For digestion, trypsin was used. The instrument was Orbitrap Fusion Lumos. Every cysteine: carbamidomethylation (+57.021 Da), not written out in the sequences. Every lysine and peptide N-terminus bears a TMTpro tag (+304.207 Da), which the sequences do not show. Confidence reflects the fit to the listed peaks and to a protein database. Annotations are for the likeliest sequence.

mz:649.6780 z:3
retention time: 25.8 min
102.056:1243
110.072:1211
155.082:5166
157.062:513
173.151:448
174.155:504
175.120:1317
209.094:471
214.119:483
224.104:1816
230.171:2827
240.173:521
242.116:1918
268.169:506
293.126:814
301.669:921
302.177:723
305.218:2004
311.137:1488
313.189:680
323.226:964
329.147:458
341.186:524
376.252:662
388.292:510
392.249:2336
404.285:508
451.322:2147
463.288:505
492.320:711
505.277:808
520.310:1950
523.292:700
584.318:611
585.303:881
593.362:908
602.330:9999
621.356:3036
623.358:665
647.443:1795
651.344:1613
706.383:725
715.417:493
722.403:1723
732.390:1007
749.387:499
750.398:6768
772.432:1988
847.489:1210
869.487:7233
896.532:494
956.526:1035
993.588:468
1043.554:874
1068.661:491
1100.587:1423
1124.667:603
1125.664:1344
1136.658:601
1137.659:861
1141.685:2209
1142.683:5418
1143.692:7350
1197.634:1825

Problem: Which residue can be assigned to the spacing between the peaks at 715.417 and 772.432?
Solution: With a residue mass of 57.021, glycine (G) matches the gap of 57.015.

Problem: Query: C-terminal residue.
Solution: Arginine, R.

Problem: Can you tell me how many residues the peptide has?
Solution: 17 residues.

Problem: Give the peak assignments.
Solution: y_1 175.12, y_5 505.28, y_6 602.33, y_6^2 301.67, y_7 715.42, y_8 772.43, y_9 869.49, y_10 956.53, y_11 1043.55, y_12 1100.59, y_13 1197.63, b_1 392.25, b_2 520.31, b_3 621.36, b_4 750.40, y_6-18 584.32, y_6-17 585.30, b_4-18 732.39, a_2 492.32, a_3 593.36, a_4 722.40, internal-PG 155.08, internal-PGS-18 224.10, internal-PGS 242.12, internal-PGI 268.17, internal-PGSS 329.15, internal-PSGV 341.19, Imm-E 102.06, cleaved tag 305.22

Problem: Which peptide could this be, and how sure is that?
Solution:
#1 SQTEPGSSPGIPSGVSR (0.99)

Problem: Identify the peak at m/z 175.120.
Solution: The ion observed at m/z 175.120 is y_1. It represents the last residue (R), charge 1+.

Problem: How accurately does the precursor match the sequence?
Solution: The computed m/z is 649.6749; the error is therefore +4.7 ppm.

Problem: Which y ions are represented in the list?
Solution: y1, y5, y6, y7, y8, y9, y10, y11, y12 and y13.

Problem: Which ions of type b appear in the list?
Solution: b1, b2, b3 and b4.